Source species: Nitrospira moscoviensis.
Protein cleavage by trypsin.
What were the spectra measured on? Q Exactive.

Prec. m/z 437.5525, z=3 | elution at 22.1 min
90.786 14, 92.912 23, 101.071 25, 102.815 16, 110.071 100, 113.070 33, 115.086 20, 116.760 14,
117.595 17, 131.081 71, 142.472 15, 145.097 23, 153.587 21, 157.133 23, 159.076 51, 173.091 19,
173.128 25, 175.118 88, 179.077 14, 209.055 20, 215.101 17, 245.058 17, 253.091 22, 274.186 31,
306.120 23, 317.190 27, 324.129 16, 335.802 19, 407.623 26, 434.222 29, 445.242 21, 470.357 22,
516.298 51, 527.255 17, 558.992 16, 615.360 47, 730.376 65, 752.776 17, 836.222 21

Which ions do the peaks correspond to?
175.118 [y1 +R]; 317.190 [y3 +AA]; 516.298 [y5 +AQ]; 615.360 [y6 +V]; 730.376 [y7 +D]; 434.222 [y8++ +H]; 527.255 [y10++ +DA]; 159.076 [b2 +GT]; 131.081 [a2]; 215.101 [int VD]; 253.091 [int HD]; 324.129 [int DAH]; 101.071 [imm. Q]; 110.071 [imm. H]

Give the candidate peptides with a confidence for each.
GTVDAHDVAQAAR
Confidence: 99%
Lower-ranked matches: none close

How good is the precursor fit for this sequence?
Taking 437.5531 as the calculated m/z, the error equals -1.4 ppm.